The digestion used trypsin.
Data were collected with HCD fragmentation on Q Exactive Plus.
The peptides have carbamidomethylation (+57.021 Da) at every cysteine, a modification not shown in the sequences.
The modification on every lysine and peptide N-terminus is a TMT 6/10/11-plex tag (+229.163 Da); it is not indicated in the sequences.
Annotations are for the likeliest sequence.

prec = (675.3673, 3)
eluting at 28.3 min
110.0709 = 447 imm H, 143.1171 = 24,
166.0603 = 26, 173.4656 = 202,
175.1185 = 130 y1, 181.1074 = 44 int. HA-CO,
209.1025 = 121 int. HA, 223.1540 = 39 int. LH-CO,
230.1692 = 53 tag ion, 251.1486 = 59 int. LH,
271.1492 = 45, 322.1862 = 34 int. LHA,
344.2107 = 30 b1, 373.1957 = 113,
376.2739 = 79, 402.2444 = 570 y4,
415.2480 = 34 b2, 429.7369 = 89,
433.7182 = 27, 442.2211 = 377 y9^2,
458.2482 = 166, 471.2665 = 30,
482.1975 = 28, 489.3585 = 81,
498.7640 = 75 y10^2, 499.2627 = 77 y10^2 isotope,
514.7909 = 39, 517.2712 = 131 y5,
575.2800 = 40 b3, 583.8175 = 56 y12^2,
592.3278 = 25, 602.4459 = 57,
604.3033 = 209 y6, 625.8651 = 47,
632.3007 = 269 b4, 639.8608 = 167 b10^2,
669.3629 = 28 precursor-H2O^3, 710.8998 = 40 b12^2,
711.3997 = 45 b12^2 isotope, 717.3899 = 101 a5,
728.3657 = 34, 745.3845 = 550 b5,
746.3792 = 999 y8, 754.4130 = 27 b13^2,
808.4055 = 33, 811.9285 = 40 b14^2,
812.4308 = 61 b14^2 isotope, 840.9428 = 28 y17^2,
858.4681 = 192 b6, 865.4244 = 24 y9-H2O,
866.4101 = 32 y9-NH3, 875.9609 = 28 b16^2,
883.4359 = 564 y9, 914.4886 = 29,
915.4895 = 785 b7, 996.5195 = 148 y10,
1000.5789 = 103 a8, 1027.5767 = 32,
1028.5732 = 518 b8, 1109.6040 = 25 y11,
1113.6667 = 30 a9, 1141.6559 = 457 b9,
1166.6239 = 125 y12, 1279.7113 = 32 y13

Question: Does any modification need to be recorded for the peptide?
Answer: Yes, namely deamidation on N14.

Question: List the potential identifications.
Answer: NACGLIGLLHAASN[+0.9840]GAVR (prob. 99%)

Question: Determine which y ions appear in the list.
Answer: y1, y4, y5, y6, y8, y9, y10, y11, y12, y13 and y17.

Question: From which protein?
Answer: Ubiquitin carboxyl-terminal hydrolase (CTHT_0032880, G0S5G5, Chaetomium thermophilum), residues 107 to 124.

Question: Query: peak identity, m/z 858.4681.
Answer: Assignment for m/z 858.4681: b6, i.e. the first 6 residues (NACGLI), charge 1+.